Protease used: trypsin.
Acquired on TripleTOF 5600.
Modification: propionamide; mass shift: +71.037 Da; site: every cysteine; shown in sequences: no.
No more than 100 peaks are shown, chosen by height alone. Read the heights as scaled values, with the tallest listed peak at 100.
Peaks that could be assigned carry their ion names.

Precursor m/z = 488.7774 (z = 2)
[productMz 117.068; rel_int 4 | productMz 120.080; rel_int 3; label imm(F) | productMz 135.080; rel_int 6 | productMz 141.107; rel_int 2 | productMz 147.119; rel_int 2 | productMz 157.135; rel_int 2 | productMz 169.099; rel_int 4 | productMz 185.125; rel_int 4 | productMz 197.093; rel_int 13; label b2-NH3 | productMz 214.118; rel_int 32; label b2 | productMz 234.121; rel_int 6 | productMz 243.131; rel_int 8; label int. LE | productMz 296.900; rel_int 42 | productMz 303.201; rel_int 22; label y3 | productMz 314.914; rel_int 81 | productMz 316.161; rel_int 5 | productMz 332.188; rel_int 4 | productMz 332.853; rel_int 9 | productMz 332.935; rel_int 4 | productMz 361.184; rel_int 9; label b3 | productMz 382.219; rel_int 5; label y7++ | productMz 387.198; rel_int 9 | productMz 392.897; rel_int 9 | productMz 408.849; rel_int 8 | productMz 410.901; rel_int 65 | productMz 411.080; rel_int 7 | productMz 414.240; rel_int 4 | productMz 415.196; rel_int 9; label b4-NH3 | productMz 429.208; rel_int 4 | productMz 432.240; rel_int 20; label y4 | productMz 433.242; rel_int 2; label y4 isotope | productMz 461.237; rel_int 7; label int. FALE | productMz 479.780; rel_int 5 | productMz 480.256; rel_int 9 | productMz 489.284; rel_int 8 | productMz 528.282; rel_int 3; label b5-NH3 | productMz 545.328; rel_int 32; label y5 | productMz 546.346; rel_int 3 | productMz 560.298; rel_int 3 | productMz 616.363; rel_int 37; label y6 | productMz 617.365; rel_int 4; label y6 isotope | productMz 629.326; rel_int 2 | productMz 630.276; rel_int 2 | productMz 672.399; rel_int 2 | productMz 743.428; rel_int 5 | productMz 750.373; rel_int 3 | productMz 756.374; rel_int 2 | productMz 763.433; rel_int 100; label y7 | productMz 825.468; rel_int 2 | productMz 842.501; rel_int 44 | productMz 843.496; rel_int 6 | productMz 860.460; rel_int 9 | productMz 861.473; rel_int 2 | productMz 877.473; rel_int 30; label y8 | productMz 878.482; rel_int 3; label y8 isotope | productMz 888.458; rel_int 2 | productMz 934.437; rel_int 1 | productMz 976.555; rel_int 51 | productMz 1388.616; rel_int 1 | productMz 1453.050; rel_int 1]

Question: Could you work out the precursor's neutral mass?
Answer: 975.540 Da, the result of (m/z minus 1.00728) times 2.

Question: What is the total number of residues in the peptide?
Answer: Number of residues: 9.

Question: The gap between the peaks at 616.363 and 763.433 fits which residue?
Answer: The observed gap, 147.070, agrees with the residue mass of phenylalanine (F), 147.068.

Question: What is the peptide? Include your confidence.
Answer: VNFALEVGK [confident]